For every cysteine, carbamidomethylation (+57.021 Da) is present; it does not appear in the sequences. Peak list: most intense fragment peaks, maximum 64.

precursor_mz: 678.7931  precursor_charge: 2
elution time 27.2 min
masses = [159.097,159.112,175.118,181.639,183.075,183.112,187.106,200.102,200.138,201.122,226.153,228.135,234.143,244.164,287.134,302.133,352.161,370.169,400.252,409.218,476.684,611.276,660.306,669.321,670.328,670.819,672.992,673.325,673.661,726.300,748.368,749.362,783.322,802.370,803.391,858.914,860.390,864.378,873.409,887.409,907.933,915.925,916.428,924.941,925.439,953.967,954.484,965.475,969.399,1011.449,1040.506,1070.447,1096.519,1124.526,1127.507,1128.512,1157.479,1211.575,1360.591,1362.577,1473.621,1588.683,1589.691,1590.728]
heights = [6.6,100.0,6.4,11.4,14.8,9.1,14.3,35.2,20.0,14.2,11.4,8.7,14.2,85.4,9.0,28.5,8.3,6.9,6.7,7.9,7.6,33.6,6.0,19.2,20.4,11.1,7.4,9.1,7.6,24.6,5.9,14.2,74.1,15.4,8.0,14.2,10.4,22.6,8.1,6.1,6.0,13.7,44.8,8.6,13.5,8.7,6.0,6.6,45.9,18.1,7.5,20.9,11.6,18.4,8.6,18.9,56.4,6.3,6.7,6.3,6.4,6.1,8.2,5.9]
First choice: AQSTWGN[+0.9840]SDFSR (confidence 0.99)
PTMs: deamidation on N7 | Chemical formula: C57H81N17O22 | Theoretical neutral mass: 1355.5742 Da | Matched intensity: 30% | Bonds covered: 8 of 11 | Order not fixed by the main ion series: A1-Q2, S8-D9, F10-S11
Explained peaks:
783.322 y(7)
1157.479 y(10)
969.399 y(8)
200.102 b(2)
611.276 y(5)
726.300 y(6)
1070.447 y(9)
183.075 b(2)-17
287.134 b(3)
409.218 y(3)
370.169 b(4)-18
175.118 y(1)

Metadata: Taxonomy: Saccharomyces cerevisiae. enzyme=trypsin. Instrument: Orbitrap Eclipse; fragmentation: HCD.